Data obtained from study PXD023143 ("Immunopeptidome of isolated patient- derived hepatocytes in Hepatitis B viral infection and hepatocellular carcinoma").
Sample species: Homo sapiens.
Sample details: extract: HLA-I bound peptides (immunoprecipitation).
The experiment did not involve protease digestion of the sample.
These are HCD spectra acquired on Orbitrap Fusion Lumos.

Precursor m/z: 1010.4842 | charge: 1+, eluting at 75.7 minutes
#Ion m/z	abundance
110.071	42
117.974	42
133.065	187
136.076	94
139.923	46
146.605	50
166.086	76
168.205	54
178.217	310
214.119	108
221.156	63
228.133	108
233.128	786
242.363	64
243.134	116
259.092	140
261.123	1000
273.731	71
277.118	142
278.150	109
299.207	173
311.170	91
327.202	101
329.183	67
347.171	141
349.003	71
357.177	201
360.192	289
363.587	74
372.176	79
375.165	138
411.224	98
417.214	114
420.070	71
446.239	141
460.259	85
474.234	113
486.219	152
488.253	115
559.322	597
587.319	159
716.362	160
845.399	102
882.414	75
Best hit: PYVGGLEEF
Estimated confidence: secure, 99%
Mods: none
Molecular formula: C48H67N9O15
Calculated mass: 1009.4757 Da
Precursor error: +1.2 ppm
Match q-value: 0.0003
Source protein: Telomerase protein component 1 (TEP1, Q99973)
Precursor neutral mass: 1009.477 Da
Order not shown by the fragments: P1-Y2
Explained peaks:
136.076  immonium Y
166.086  y1
214.119  int VGG
228.133  int GGL
233.128  a2
243.134  int LE
259.092  int EE
261.123  b2
277.118  y2-H2O
327.202  int VGGL
357.177  int GGLE
360.192  b3
372.176  int LEE
417.214  b4
446.239  a5
474.234  b5
559.322  a6
587.319  b6
716.362  b7
845.399  b8